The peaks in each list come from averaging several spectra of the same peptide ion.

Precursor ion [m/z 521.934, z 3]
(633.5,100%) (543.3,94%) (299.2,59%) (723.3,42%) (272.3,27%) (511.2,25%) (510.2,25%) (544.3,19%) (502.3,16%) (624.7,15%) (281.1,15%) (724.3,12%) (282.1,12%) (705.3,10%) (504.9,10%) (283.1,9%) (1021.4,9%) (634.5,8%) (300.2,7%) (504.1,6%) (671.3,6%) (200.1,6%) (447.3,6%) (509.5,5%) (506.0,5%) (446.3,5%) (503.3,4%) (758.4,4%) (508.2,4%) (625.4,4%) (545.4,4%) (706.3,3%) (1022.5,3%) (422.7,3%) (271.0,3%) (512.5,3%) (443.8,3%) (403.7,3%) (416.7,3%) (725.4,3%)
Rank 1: QAVPGPQQSQPPSSR
Posterior probability: 99%
Could also be: nothing close
PTMs: none; Elemental formula: C65H106N22O23; Theoretical neutral mass: 1562.7801 Da; Species: Rattus norvegicus
Peak annotations:
* 633.5 = y12++
* 543.3 = y5
* 299.2 = b3
* 272.3 = y5++
* 511.2 = b10++
* 544.3 = y5 isotope
* 502.3 = b10-H2O++
* 624.7 = y12-NH3++ or y12-H2O++
* 281.1 = b3-H2O
* 1021.4 = b10
* 671.3 = y6
* 200.1 = b2
* 447.3 = b9++
* 446.3 = y4
* 758.4 = y7
* 508.2 = y9++
* 1022.5 = b10 isotope
* 443.8 = y8++
* 403.7 = b8++

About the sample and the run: Organism: Rattus norvegicus. Fragmentation used: CID. Expect fragment mass errors of up to 0.5 m/z.